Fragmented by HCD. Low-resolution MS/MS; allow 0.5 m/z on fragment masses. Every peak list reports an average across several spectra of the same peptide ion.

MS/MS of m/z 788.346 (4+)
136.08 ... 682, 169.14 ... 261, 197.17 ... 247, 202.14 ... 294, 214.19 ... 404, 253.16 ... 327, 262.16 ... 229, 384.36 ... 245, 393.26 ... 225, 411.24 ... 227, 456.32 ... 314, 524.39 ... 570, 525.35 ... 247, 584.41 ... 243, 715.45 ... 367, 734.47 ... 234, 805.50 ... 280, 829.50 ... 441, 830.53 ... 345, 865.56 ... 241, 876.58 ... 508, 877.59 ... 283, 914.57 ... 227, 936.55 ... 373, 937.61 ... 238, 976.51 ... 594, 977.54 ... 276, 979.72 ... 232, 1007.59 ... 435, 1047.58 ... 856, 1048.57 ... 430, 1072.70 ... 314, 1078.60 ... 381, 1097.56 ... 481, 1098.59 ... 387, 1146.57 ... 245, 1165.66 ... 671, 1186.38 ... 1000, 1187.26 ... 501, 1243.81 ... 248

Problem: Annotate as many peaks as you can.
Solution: y2 at 262.16 | y4 at 456.32 | y5 at 584.41 | y6 at 715.45 | y7 at 829.50 | y8 at 976.51 | y9 at 1047.58 | y9^2+ at 524.39 | y10 at 1146.57 | y17^2+ at 979.72 | y21^2+ at 1186.38 | y22^2+ at 1243.81 | b2 at 214.19 | b2-NH3 at 197.17 | Y immonium at 136.08 | y8 isotope at 977.54 | y9 isotope at 1048.57

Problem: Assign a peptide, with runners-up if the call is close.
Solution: VNSSNYDPMNAWTHGAQMVAFNMQGHDK (prob. 0.99)

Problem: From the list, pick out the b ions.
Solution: b2.

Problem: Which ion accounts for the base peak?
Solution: The ion at m/z 1186.38 is y21^2+, corresponding to the last 21 residues (PMNAWTHGAQMVAFNMQGHDK), charge 2+.

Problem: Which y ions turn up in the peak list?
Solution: y2, y4, y5, y6, y7, y8, y9, y10, y17, y21 and y22.

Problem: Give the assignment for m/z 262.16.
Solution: m/z 262.16 represents y2, namely the last 2 residues (DK), charge 1+.